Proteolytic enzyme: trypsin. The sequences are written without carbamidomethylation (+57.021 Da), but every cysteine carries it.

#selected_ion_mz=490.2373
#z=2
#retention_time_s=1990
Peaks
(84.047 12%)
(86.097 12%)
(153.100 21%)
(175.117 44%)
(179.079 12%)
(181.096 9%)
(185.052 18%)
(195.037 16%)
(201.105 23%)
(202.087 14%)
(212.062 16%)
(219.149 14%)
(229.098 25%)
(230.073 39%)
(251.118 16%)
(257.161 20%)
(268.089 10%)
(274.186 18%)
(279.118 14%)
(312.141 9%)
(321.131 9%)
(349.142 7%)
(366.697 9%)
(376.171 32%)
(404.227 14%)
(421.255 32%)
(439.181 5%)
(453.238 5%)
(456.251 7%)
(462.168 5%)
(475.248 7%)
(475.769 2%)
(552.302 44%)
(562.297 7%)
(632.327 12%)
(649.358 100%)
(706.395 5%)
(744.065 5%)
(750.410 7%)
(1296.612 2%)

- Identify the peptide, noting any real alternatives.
  DNTPMFVR
How sure: 99%

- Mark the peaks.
  175.117	y(1)
201.105	internal-PM-CO
202.087	a(2)
212.062	b(2)-H2O
229.098	internal-PM
230.073	b(2)
251.118	internal-MF-CO
257.161	y(2)-NH3
274.186	y(2)
279.118	internal-MF
366.697	y(6)-H2O(2+)
376.171	internal-PMF
404.227	y(3)-NH3
421.255	y(3)
552.302	y(4)
632.327	y(5)-NH3
649.358	y(5)
750.410	y(6)

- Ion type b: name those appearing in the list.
  b2.

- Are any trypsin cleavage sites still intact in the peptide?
  Count: 0.

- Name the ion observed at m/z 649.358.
  At m/z 649.358: y(5), corresponding to the last 5 residues (PMFVR), charge 1+.